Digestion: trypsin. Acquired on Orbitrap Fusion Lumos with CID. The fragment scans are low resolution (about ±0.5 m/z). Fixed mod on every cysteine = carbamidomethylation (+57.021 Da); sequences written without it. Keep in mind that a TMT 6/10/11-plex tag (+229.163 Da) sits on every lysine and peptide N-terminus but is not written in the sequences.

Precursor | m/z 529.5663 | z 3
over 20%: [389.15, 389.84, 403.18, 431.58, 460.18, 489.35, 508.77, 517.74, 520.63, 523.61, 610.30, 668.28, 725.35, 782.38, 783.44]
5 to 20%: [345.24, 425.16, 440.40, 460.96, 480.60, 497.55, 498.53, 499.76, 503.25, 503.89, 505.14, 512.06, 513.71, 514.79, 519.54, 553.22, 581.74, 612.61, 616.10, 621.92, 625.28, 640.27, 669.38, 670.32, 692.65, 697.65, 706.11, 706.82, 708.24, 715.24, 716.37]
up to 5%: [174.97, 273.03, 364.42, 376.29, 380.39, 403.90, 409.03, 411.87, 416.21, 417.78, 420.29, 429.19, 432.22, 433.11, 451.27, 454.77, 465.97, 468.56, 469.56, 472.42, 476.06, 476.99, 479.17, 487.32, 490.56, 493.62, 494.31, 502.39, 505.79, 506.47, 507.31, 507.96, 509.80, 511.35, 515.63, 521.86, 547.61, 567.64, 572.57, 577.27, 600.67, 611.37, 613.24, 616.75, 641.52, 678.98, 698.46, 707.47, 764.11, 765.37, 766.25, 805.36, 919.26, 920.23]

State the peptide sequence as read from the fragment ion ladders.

The precursor sits at m/z 529.5663 with charge 3+, so the neutral mass is 1585.677 Da.

Here is the y series, read from the C-terminus and starting from water plus a proton (19.018):
y? 425.16: +406.14 = a gap of unknown composition
y? 553.22: +128.06 = Q
y? 610.30: +57.08 = G
y? 725.35: +115.05 = D
y? 782.38: +57.03 = G
Going from the last y ion to the whole peptide (MH+): 804.30 = a gap of unknown composition

We read the b series from the N-terminus, starting from a proton (1.007):
b1 345.24: +344.23 = D with the terminal +229.16
b2 505.14: +159.90 = C(+57.02)
b3 668.28: +163.14 = Y
b4 805.36: +137.08 = H

The steps fix DCYHGDGQ<gap 406.14>, where a mass stands for residues that they leave open.

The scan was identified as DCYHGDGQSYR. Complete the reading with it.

406.14 = SYR (calculated 406.196)
Whole peptide: calculated 1585.678 Da, measured 1585.677.

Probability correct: 99%
Identified fragments: 345.24 is b1, 403.18 is b4++, 425.16 is y3, 431.58 is b5++, 460.18 is y8++, 489.35 is b6++, 505.14 is b2, 508.77 is b7-H2O++, 517.74 is b7++, 523.61 is p-H2O+++, 553.22 is y4, 581.74 is b8++, 610.30 is y5, 611.37 is y5 13C, 621.92 is y10++, 625.28 is b9++, 640.27 is a3, 668.28 is b3, 669.38 is b3 13C, 725.35 is y6, 782.38 is y7, 783.44 is y7 13C, 805.36 is b4